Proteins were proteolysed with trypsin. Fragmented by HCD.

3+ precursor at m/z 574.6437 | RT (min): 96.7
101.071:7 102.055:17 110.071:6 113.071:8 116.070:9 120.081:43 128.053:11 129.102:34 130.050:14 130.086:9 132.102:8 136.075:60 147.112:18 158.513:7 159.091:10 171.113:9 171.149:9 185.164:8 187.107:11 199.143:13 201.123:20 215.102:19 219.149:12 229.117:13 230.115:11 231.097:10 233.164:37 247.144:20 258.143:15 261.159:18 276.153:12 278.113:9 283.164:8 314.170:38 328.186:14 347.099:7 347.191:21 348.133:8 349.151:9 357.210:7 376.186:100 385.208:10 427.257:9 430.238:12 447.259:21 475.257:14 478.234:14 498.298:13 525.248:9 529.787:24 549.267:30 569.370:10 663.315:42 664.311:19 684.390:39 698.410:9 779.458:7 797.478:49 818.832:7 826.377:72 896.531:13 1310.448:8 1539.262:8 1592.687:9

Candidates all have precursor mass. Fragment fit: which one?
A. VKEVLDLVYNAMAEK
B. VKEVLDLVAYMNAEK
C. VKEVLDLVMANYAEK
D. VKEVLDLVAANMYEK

The answer is VKEVLDLVYNAMAEK, option A.

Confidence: 0.98
Peak annotations:
826.377: y7
136.075: immonium Y
797.478: b7
663.315: y6
684.390: b6
129.102: y1-H2O
549.267: y5
347.191: y3
147.112: y1
102.055: immonium E
258.143: y2-H2O
478.234: y4
328.186: internal VLD
896.531: b8
276.153: y2
569.370: b5
130.086: y1-NH3
349.151: internal YNA
779.458: b7-H2O
357.210: b3